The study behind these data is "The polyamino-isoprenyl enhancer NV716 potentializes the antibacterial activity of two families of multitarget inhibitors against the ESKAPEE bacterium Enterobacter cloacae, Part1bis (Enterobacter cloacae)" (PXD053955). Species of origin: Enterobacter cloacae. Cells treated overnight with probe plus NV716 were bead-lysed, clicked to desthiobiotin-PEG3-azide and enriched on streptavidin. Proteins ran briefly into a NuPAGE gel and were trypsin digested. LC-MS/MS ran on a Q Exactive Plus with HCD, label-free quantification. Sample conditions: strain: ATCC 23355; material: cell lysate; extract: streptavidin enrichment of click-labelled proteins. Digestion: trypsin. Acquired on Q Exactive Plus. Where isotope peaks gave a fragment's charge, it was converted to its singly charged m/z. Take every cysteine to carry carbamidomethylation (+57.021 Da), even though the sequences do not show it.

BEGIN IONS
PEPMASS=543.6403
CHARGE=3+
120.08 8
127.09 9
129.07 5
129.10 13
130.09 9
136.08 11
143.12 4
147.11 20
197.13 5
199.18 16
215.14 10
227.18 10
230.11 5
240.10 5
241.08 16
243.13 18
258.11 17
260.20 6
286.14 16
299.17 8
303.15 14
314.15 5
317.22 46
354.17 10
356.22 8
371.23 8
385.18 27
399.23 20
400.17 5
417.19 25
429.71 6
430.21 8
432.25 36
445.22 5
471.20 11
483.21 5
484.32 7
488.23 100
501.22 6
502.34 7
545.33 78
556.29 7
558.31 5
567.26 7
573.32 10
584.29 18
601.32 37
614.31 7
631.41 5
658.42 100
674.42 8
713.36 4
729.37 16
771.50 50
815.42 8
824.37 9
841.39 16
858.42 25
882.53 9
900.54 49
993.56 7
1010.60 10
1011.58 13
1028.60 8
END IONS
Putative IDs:
#1 MK[Carbamyl]NALQELIIDGIK, 60%
#2 [Carbamyl]-MKNALQELIIDGIK, 30%
Precursor neutral mass: 1627.899 Da
Annotated peaks, taking the likeliest candidate: {"b4": 488.23, "y6": 658.42, "y5": 545.33, "y7": 771.50, "y8": 900.54, "y3": 317.22, "b5": 601.32, "y4": 432.25, "b3": 417.19, "b7": 858.42, "internal-IIDG": 399.23, "y1": 147.11, "internal-EL": 243.13, "b5-NH3": 584.29, "internal-QE": 258.11, "b6": 729.37, "b7-NH3": 841.39, "internal-LI-CO": 199.18, "internal-IDG": 286.14, "b2": 303.15, "y1-H2O": 129.10, "y9-NH3": 1011.58, "b4-NH3": 471.20, "internal-EL-CO": 215.14, "y9-H2O": 1010.60, "internal-LI": 227.18, "a5": 573.32, "y8-H2O": 882.53, "y1-NH3": 130.09, "internal-NAL": 299.17, "y9": 1028.60, "internal-ELI": 356.22, "y2": 260.20, "b7²⁺": 429.71, "b3-NH3": 400.17, "internal-QE-H2O": 240.10, "internal-QE-CO": 230.11}